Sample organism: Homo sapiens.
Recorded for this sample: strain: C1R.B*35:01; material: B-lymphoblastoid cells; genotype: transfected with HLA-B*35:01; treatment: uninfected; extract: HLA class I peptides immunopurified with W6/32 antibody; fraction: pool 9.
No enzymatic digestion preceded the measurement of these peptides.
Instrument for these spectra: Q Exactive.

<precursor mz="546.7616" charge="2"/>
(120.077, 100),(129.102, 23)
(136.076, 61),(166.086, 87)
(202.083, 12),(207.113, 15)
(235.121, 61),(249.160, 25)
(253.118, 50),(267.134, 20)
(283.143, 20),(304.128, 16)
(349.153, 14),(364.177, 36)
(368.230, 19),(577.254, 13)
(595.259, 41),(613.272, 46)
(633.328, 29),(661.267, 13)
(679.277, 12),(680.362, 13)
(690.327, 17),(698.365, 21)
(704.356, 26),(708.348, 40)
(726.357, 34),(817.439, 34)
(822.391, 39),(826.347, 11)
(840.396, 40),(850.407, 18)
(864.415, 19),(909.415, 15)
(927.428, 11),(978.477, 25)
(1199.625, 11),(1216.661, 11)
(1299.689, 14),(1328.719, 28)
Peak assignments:
166.086 → y1
253.118 → y2
235.121 → b2
613.272 → b6
726.357 → b7
840.396 → b8
927.428 → b9
349.153 → y3-H2O
364.177 → b3-H2O
595.259 → b6-H2O
708.348 → b7-H2O
822.391 → b8-H2O
909.415 → b9-H2O
698.365 → a7
202.083 → int NS
Peptide call: HPFGSSINSF (confident)
Mass error: +4.6 ppm
Matched intensity: 48%
Cleavages seen: 5 of 9
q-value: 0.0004
Protein match: Speckle targeted PIP5K1A-regulated poly(A) polymerase (TUT1, Q9H6E5)
Protein positions: 201-210
Precursor neutral mass: 1091.509 Da
Order not fixed by the main ion series: H1-P2, F3-S6